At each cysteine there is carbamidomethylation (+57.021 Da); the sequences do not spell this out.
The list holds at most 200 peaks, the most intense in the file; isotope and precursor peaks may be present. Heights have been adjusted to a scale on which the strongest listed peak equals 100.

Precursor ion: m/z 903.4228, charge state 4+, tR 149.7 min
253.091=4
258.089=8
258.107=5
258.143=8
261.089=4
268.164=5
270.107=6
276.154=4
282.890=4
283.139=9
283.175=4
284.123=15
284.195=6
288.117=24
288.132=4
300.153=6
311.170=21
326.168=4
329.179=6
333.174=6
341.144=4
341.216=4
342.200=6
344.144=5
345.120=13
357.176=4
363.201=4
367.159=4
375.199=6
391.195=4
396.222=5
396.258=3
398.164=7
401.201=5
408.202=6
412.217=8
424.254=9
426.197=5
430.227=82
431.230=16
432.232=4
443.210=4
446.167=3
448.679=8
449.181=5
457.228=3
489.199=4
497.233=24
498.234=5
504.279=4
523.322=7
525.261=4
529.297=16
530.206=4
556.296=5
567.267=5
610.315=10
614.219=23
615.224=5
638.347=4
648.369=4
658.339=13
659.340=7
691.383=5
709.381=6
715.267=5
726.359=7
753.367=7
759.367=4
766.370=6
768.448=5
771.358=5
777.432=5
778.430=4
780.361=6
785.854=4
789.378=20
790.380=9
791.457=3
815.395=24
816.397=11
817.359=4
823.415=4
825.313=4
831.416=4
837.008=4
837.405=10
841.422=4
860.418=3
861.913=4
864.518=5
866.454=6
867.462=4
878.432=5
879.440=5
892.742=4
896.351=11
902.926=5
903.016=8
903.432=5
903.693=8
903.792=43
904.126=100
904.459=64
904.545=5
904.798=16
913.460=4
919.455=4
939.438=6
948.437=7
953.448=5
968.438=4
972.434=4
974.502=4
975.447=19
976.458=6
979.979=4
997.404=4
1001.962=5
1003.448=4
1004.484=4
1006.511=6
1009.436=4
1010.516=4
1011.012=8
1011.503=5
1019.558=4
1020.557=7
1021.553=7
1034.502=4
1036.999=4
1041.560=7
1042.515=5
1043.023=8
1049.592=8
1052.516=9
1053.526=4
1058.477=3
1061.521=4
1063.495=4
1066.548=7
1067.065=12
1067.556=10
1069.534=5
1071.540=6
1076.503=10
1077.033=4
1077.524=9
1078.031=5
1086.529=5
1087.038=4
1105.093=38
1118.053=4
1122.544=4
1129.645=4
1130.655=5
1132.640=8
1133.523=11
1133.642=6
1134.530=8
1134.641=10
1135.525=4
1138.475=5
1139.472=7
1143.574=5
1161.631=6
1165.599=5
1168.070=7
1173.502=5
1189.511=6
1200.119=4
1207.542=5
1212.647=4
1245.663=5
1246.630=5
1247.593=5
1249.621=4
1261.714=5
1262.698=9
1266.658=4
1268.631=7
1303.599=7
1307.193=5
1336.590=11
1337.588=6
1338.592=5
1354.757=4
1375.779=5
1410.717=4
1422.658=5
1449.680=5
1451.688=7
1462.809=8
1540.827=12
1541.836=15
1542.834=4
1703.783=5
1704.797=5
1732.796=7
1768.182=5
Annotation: 276.154 y2, 333.174 y3, 430.227 y4, 529.297 y5, 658.339 y6, 789.378 y7, 975.447 y8, 1076.503 y9, 1207.542 y10, 1336.590 y11, 1449.680 y12, 284.123 b3, 398.164 b4, 497.233 b5, 610.315 b6, 709.381 b7, 939.438 b9, 1052.516 b10, 1165.599 b11, 1266.658 b12, 258.143 y2-H2O, 412.217 y4-H2O, 771.358 y7-H2O, 1703.783 y31-H2O++, 691.383 b7-H2O, 1034.502 b10-H2O, 1249.621 b12-NH3, 270.107 internal PGD, 283.139 internal PNA, 311.170 internal PNV, 326.168 internal EVP, 342.200 internal DLL, 344.144 internal DDL, 345.120 internal PCS, 367.159 internal PGDP, 396.222 internal PNAI, 424.254 internal PNVI, 426.197 internal DPNV, 443.210 internal IVDD, 446.167 internal TPCS, 457.228 internal DDLL, 523.322 internal PNVIV, 525.261 internal PNAIE, 614.219 internal PCSPGD, 638.347 internal PNVIVD, 431.230 y4 isotope, 432.232 y4 2nd isotope, 498.234 b5 isotope, 615.224 internal PCSPGD isotope, 659.340 y6 isotope, 790.380 y7 isotope, 976.458 y8 isotope, 1053.526 b10 isotope, 1337.588 y11 isotope, 1338.592 y11 2nd isotope
Shortlist:
1. ADPNVIVDDLLTPCSPGDPNAIEMTWMEVPGEK - confident, 99%
Modified residues: only the fixed ones
Chemical formula: C156H244N38O54S3
Precursor error: -1.6 ppm
Intensity explained: 33%
Source protein: vesicle-fusing ATPase (VPS4B, A0A671YY05)
Neutral mass: 3609.662 Da
Stretches of unproven order: A1-P3, P13-A21, E32-K33

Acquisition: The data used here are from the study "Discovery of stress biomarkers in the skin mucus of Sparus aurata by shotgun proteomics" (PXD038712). Source organism: Sparus aurata. Recorded for this sample: material: skin mucus; treatment: hypoxia. The enzyme used for digestion was trypsin. MS used: Q Exactive.